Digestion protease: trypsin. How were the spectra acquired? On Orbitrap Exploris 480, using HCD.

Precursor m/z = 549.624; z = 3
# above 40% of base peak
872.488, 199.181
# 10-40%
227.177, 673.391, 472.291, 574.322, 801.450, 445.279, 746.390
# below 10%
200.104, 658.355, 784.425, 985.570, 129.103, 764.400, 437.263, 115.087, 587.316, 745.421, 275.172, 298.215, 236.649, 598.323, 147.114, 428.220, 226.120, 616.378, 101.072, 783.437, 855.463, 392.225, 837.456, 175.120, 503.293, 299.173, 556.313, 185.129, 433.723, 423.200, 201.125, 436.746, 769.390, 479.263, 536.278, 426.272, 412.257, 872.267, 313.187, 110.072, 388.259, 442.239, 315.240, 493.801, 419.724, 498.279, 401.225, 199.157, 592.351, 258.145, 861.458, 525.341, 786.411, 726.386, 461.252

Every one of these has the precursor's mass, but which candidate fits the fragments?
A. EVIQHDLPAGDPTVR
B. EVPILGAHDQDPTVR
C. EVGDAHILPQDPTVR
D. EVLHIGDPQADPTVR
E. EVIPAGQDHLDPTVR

Answer: D, EVLHIGDPQADPTVR. The counts of b and y ions that match are 4 for A, 4 for B, 4 for C, 11 for D and 5 for E.

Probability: 99%
Annotated peaks:
Imm-Q	101.07
Imm-H	110.07
y1+	175.12
a2+	201.13
y4++	236.65
y8-NH3++	433.72
y8++	442.24
b4-H2O+	461.25
y4+	472.29
b4+	479.26
y5+	587.32
b5+	592.35
y6+	658.36
b7-H2O+	746.39
b7+	764.40
y7-NH3+	769.39
y7+	786.41
b8+	861.46
Probably co-isolated: LIAQVEGLQK (2+), giving y1+ 147.11, b2+ 227.18, y2+ 275.17, b3+ 298.22, y3+ 388.26, b4+ 426.27, y4+ 445.28, b5+ 525.34, y5+ 574.32, y6+ 673.39, y7+ 801.45, y8+ 872.49, y9+ 985.57